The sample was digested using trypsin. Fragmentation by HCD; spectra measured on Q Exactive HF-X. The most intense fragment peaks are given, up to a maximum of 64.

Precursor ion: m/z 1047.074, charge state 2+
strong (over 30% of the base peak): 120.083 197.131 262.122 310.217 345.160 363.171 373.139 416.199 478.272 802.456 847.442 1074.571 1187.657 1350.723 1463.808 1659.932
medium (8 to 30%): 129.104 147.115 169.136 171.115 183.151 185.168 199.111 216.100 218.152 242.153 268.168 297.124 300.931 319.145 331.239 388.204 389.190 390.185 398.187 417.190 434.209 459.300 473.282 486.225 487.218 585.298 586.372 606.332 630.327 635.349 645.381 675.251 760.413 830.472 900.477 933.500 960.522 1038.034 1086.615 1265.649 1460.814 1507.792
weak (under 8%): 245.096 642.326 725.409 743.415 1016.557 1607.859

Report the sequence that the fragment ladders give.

Taking the precursor at m/z 1047.074 with its charge of 2+, we get a neutral mass of 2092.133 Da.

y ladder, starting at 19.018 for water plus a proton, read from the C-terminus:
y1 147.115: +128.097 = K
y2 218.152: +71.037 = A
y3 331.239: +113.087 = L/I
y4 459.300: +128.061 = Q
y5 645.381: +186.081 = W
y6 760.413: +115.032 = D
y7 847.442: +87.029 = S
y8 960.522: +113.080 = L/I
y9 1074.571: +114.049 = N
y10 1187.657: +113.086 = L/I
y11 1350.723: +163.066 = Y
y12 1463.808: +113.085 = L/I
y14 1659.932: +196.124 = a gap (could be P + V, in either order)
MH+ minus the last y ion: 433.21 = residues left unassigned

Take a proton (1.007) as the start and read the b series from the N-terminus:
b2 262.122: +261.115 = a gap (could be F + N, in either order)
b3 363.171: +101.049 = T
b4 434.209: +71.038 = A
b6 630.327: +196.118 = a gap (could be P + V, in either order)
b7 743.415: +113.088 = L/I

Combined: [gap 261.115]TA[gap 196.118]LYLNLSDWQLAK. These steps give only the mass of each gap. I and L are not distinguished.

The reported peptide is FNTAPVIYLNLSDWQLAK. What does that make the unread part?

FN accounts for the 261.115 gap (calc. 261.111).
PV accounts for the 196.118 gap (calc. 196.121).
Peptide mass: 2092.099 Da (calculated).

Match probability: 0.99
Annotated peaks:
m/z 120.083: imm. F
m/z 129.104: y1-18
m/z 147.115: y1
m/z 169.136: int. PV-28
m/z 197.131: int. PV
m/z 216.100: int. NT
m/z 218.152: y2
m/z 242.153: int. QL
m/z 245.096: b2-17
m/z 262.122: b2
m/z 268.168: int. APV
m/z 310.217: int. PVI
m/z 331.239: y3
m/z 345.160: b3-18
m/z 363.171: b3
m/z 416.199: b4-18
m/z 434.209: b4
m/z 459.300: y4
m/z 473.282: int. PVIY
m/z 586.372: int. PVIYL
m/z 630.327: b6
m/z 645.381: y5
m/z 725.409: b7-18
m/z 743.415: b7
m/z 760.413: y6
m/z 830.472: y14^2
m/z 847.442: y7
m/z 960.522: y8
m/z 1074.571: y9
m/z 1187.657: y10
m/z 1350.723: y11
m/z 1463.808: y12
m/z 1659.932: y14